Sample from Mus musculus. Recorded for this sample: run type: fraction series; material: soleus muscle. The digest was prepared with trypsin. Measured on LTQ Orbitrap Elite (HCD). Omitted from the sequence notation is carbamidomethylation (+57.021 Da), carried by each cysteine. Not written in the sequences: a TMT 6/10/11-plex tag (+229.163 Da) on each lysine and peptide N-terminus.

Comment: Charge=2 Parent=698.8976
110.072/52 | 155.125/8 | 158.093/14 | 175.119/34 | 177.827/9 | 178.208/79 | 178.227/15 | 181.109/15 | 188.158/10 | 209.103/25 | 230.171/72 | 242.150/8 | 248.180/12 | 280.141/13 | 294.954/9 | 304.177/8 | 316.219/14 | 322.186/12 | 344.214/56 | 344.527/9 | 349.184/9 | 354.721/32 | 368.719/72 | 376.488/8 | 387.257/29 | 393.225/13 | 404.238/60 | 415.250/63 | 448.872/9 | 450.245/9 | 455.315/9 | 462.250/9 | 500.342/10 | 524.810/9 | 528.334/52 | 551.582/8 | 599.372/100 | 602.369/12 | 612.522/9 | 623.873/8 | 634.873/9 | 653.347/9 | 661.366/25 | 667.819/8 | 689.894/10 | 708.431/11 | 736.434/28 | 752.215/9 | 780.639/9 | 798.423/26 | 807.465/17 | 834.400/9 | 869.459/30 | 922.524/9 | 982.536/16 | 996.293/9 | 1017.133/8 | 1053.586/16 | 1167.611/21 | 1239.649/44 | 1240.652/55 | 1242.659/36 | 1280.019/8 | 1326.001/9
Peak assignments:
175.119,y1 +R
349.184,y3 +SS
661.366,y6 +ALQ
798.423,y7 +H
869.459,y8 +A
982.536,y9 +L
1053.586,y10 +A
344.214,b1 +N
415.250,b2 +A
528.334,b3 +L
599.372,b4 +A
736.434,b5 +H
368.719,b5^2
807.465,b6 +A
404.238,b6^2
524.810,b8^2 +LQ
158.093,y1-NH3
316.219,a1
387.257,a2
500.342,a3
689.894,precursor-H2O^2
181.109,internal AH-CO
209.103,internal AH
242.150,internal LQ
280.141,internal AHA
322.186,internal LAH
393.225,internal ALAH
450.245,internal HALQ
110.072,imm H
230.171,whole tag
Shortlist:
  NALAHALQSSR (confidence 99%)
Modified residues: only the fixed ones
Mass error: +1.5 ppm
Intensity explained: 63%
Bonds covered: 8 of 10
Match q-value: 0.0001
Measured neutral mass: 1395.781 Da